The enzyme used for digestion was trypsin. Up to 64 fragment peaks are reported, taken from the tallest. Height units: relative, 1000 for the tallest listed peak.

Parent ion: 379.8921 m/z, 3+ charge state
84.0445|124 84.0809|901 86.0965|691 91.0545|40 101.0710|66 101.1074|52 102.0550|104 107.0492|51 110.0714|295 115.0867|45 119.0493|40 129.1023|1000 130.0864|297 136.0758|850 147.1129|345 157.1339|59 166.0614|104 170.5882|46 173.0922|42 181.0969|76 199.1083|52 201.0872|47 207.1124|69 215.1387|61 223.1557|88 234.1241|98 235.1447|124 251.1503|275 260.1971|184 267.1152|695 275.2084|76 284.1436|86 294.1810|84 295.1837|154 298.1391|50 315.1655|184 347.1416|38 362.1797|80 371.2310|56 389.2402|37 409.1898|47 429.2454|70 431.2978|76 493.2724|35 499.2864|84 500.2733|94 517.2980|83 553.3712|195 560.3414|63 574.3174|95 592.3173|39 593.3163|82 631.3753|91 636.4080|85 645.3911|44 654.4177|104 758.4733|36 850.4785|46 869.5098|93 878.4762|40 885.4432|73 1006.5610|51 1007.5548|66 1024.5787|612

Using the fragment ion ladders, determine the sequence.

The precursor sits at m/z 379.8921 with charge 3+, so the neutral mass is 1136.654 Da.

y series (read from the C-terminus; start 19.018, water plus a proton):
y1 147.1129: +128.0951 = K
y2 260.1971: +113.0842 = L/I
y3 389.2402: +129.0431 = E
y4 517.2980: +128.0578 = Q
y5 645.3911: +128.0931 = K
y6 758.4733: +113.0822 = L/I
y8 1024.5787: +266.1054 = possibly E + H
Last y ion to whole peptide (MH+): 113.08 = L/I

The b ladder begins at 1.007 (a proton) and is read from the N-terminus:
b2 251.1503: +250.1430 = possibly H + L/I
b4 493.2724: +242.1221 = possibly E + L/I, or K + N
b ion 878.4762: +385.2038 = a gap (residues unknown)
From the final b ion to the whole peptide (MH+ minus water): 241.17 = possibly K + L/I

From b 251.1503, y 1024.5787 and the neutral mass: 137.06 = H
From b 251.1503, y 758.4733 and the neutral mass: 129.05 = E

The matching peptide is LHEIKQELK; 1136.655 Da is its calculated mass. The masses do not tell L from I, so that choice is not read from the ladders.

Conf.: 0.99
Assignments: 129.1023 y1-H2O, 84.0809 imm(K-NH3), 86.0965 imm(L/I), 1024.5787 y8, 147.1129 y1, 130.0864 y1-NH3, 110.0714 imm(H), 251.1503 b2, 260.1971 y2, 84.0445 imm(E-H2O), 102.0550 imm(E), 500.2733 y4-NH3, 869.5098 y7-H2O, 223.1557 a2, 499.2864 y4-H2O, 517.2980 y4, 362.1797 b3-H2O, 1007.5548 y8-NH3, 101.0710 imm(Q), 371.2310 y3-H2O, 101.1074 imm(K), 1006.5610 y8-H2O, 850.4785 a7, 645.3911 y5, 878.4762 b7, 389.2402 y3, 758.4733 y6, 493.2724 b4